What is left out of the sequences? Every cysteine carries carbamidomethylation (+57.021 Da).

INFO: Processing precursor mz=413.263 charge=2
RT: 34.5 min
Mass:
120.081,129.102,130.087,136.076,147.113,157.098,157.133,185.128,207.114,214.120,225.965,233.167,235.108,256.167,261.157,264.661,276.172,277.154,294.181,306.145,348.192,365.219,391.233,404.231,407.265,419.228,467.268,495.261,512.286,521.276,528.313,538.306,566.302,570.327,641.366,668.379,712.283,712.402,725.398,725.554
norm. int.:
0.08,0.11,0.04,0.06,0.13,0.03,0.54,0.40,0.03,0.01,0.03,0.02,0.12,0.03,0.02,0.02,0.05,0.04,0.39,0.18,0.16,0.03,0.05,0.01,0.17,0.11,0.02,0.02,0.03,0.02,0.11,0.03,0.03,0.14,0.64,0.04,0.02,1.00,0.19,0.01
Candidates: {"ALLPGIGGK": "very likely, 90%"}
PTMs: none
Molecular formula: C38H68N10O10
Calculated mass: 824.5120 Da
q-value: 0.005
Matched peaks:
129.10,y1-H2O
130.09,y1-NH3
147.11,y1
157.13,a2
185.13,b2
261.16,y3
264.66,y6++
528.31,y6
Likely interfering peptide: VGGVFAFK [z=2] - b2 157.10, b3 214.12, y2 294.18, y3 365.22, y4 512.29, y6 668.38, y7 725.40

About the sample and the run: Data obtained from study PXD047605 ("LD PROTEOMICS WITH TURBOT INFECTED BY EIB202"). Species sampled: Scophthalmus maximus. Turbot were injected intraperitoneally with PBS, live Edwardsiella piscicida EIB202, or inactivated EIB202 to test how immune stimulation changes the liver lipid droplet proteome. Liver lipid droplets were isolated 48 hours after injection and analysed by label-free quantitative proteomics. The sample: material: liver lipid droplets; time: 48 hours post-injection; treatment: PBS injection (control). The enzyme used for digestion was trypsin. Acquired on Q Exactive HF with HCD.